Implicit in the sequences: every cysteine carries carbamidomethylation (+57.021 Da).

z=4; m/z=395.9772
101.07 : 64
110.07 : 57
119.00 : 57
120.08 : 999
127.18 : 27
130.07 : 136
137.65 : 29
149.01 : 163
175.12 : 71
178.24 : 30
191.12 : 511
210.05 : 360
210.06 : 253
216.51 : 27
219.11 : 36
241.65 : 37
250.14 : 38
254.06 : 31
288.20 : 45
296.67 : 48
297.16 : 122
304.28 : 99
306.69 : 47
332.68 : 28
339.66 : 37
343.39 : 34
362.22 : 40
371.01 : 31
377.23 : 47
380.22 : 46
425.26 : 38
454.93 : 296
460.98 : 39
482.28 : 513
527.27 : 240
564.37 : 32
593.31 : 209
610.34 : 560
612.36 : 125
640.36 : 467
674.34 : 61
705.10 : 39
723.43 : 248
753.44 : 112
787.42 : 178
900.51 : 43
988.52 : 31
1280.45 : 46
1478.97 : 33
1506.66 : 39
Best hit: AFSRPWLLQGHIR 99%
PTMs: none
Formula: C74H113N23O16
Monoisotopic mass: 1579.8736 Da
Precursor error: +3.9 ppm
Share of listed intensity explained: 59%
Cleavages seen: 7 of 12
Observed mass: 1579.880 Da
Peak assignments:
mz,ion
175.12,y1
288.20,y2
425.26,y3
482.28,y4
241.65,y4++
610.34,y5
723.43,y6
362.22,y6++
454.93,y11+++
219.11,b2
593.31,y5-NH3
297.16,y5-NH3++
191.12,a2
527.27,internal SRPW
101.07,imm(Q)
110.07,imm(H)
120.08,imm(F)

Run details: The sample was taken from Homo sapiens. The digestion used trypsin. Fragmentation type: HCD.